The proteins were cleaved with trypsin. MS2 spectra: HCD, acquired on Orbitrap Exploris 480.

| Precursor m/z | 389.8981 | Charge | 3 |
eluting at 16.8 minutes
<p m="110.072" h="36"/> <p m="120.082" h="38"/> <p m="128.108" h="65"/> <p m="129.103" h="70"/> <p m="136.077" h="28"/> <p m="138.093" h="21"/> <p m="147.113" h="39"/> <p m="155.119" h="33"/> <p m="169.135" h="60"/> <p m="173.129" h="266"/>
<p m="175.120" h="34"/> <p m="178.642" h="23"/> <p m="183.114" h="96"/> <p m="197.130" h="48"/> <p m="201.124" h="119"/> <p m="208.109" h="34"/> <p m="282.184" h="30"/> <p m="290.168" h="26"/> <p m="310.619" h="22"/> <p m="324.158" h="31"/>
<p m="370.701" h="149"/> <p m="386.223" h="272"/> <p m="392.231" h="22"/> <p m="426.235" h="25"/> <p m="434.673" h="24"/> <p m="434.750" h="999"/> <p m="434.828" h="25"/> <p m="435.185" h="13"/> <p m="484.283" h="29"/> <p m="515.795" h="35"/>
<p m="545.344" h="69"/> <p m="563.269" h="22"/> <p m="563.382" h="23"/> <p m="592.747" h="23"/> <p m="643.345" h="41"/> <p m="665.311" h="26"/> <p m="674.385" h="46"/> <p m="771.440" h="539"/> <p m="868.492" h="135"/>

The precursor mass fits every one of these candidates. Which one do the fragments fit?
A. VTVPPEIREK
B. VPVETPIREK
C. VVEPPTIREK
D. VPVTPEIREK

Selected: A, VTVPPEIREK.

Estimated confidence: 99%
Fragment ions: 129.10 y1-H2O+, 147.11 y1+, 169.14 internal-VP-CO, 173.13 a2+, 183.11 b2-H2O+, 197.13 internal-VP, 201.12 b2+, 282.18 b3-H2O+, 290.17 y7+++, 324.16 internal-PPE, 386.22 y6++, 426.24 y7-NH3++, 434.75 y7++, 484.28 y8++, 545.34 y4+, 674.39 y5+, 771.44 y6+, 868.49 y7+